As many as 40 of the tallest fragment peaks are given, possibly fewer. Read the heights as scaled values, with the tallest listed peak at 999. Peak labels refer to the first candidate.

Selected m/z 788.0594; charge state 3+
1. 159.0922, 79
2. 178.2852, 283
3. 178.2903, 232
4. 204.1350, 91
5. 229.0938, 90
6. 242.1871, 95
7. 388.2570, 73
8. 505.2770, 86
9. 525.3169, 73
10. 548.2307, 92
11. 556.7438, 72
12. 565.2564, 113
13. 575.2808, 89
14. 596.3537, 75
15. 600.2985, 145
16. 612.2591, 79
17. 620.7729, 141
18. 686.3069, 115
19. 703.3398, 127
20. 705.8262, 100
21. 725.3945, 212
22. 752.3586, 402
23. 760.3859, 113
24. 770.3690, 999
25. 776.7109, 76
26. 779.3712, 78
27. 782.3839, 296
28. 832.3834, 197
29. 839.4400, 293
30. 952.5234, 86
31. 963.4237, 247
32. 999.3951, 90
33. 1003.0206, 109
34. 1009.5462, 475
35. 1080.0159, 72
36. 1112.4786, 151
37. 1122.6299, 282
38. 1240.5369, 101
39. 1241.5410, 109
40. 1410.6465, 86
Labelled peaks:
204.1350 → y2
388.2570 → y4
525.3169 → y5
596.3537 → y6
725.3945 → y7
839.4400 → y8
952.5234 → y9
1009.5462 → y10
505.2770 → y10++
1122.6299 → y11
1003.0206 → y18++
229.0938 → b2
999.3951 → b8
1112.4786 → b9
556.7438 → b9++
1240.5369 → b10
620.7729 → b10++
1410.6465 → b12
705.8262 → b12++
1080.0159 → b19++
548.2307 → b9-NH3++
612.2591 → b10-NH3++
782.3839 → precursor-NH3+++
1241.5410 → b10 13C
Call: NNEFNHENLQLGINEAHALGK (confidence 0.99)
PTMs: none
Molecular formula: C101H156N32O34
Calculated monoisotopic mass: 2361.1462 Da
Bond coverage: 13 of 20
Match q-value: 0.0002
Source protein: tRNA hydroxylation protein P (trhP, P76403)
Taxon: Escherichia coli

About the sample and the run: The sample is from Escherichia coli. The sample: fraction: peptide SEC fraction 8. The enzyme used for digestion was trypsin. Peptides were fragmented with HCD and the spectra were recorded on Orbitrap Fusion Lumos.